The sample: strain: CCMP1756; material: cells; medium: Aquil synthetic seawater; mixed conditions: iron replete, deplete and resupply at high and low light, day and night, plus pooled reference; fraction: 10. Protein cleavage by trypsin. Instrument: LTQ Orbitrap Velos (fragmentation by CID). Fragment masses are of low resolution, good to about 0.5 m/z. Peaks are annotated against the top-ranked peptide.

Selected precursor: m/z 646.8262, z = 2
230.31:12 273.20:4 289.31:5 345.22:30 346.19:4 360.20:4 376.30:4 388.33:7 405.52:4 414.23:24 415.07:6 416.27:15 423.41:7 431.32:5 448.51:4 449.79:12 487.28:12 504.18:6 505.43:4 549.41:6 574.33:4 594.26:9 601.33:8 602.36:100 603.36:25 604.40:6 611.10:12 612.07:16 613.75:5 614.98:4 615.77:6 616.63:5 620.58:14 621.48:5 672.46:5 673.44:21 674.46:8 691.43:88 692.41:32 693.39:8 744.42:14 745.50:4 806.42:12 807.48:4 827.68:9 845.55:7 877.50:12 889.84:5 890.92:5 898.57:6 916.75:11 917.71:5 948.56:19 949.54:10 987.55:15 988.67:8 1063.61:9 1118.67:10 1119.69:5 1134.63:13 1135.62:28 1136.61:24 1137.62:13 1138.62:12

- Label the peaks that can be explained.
  549.41 [y5] | 691.43 [y7 +AA] | 806.42 [y8 +D] | 877.50 [y9 +A] | 948.56 [y10 +A] | 345.22 [b1 +[TMT6plex]-D] | 416.27 [b2 +A] | 487.28 [b3 +A] | 602.36 [b4 +D] | 744.42 [b6 +AA] | 845.55 [b7 +T] | 987.55 [b9 +AA] | 1118.67 [b10 +M] | 360.20 [y3-NH3] | 431.32 [y4-NH3] | 898.57 [b8-H2O] | 388.33 [a2] | 574.33 [a4] | 673.44 [b5 or y7-H2O] | 692.41 [y7 isotope] | 745.50 [b6 isotope] | 807.48 [y8 isotope] | 949.54 [y10 isotope] | 988.67 [b9 isotope] | 1119.69 [b10 isotope]

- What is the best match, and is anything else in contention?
  [TMT6plex]-DAADAATAAMR (almost certain)